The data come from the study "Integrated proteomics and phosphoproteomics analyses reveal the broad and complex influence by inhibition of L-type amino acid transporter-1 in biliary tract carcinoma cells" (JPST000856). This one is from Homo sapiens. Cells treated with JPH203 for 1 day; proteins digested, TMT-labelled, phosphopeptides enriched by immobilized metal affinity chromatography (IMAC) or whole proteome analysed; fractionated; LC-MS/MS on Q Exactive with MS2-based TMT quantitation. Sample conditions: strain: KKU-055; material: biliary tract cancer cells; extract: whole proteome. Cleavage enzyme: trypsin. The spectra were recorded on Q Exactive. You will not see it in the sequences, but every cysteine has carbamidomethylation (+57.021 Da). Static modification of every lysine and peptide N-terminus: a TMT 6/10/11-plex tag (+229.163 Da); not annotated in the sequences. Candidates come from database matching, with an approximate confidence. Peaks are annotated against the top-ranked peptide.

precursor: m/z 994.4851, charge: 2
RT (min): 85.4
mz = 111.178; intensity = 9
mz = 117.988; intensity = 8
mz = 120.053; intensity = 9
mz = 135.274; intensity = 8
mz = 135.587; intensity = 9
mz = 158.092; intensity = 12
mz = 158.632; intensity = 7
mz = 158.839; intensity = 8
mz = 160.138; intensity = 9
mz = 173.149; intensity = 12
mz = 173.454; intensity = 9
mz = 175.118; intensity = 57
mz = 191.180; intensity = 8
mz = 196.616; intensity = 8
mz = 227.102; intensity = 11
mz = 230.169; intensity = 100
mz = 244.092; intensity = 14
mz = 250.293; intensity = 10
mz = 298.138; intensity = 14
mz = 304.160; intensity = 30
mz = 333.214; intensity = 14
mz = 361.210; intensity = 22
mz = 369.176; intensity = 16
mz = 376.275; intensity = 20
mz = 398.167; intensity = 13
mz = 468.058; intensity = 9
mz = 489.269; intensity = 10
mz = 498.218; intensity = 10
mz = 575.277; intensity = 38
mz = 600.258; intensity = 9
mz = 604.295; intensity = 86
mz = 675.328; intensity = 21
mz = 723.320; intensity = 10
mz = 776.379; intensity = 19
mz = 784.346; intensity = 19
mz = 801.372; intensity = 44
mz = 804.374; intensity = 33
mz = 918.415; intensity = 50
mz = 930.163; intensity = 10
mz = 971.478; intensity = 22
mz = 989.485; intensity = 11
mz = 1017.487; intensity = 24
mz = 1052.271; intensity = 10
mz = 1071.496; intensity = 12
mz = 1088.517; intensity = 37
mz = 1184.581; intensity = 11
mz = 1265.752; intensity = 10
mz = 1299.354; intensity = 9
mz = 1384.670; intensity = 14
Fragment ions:
  158.09 y1-17
  175.12 y1
  227.10 int PE
  230.17 intact tag
  244.09 int QD
  298.14 int PEA
  304.16 y2
  333.21 a1
  361.21 b1
  369.18 int PEAA
  489.27 b2
  498.22 int PEAAE
  575.28 y5
  604.30 b3
  675.33 b4
  776.38 a5
  784.35 y7-17
  801.37 y7
  804.37 b5
  918.42 b6
  971.48 y9
  989.49 a7
  1017.49 b7
  1071.50 b8-17
  1088.52 b8
  1184.58 y11
  1384.67 y13
Possible identities:
1. MQDAENVAVPEAAEER: firm, 99%
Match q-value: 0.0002
Protein match: Eukaryotic translation initiation factor 3 subunit B (EIF3B, P55884)
Species: Homo sapiens
Stretches of unproven order: P10-E11, A12-E14